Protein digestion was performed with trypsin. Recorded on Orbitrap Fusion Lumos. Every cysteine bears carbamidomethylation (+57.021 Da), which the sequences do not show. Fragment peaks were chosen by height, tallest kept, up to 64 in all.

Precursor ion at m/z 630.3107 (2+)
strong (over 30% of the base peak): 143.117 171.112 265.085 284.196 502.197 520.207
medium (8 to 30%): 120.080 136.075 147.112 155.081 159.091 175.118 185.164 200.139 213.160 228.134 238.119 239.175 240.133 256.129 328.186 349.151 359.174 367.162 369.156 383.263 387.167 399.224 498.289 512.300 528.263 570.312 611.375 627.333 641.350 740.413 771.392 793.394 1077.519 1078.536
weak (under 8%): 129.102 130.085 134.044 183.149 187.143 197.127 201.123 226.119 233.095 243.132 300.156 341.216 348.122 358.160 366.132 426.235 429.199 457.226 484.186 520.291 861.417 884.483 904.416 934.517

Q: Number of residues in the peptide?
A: 12 residues long.

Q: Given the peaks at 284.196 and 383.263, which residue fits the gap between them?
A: The gap comes to 99.067. The residue that fits is valine (V), residue mass 99.068.

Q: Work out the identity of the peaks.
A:
134.044	y1
143.117	a2
155.081	internal PG
171.112	b2
185.164	internal VL-CO
213.160	internal VL
233.095	internal TM
238.119	internal PGT-H2O
243.132	internal LE
256.129	internal PGT
265.085	y2
284.196	b3
328.186	internal LVD
348.122	y3-H2O
358.160	internal DLE
366.132	y3
383.263	b4
387.167	internal PGTM
457.226	internal VDLE
498.289	b5
502.197	y5-H2O
520.207	y5
611.375	b6
740.413	b7

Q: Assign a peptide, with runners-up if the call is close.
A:
* AVLVDLEPGTMD - almost certain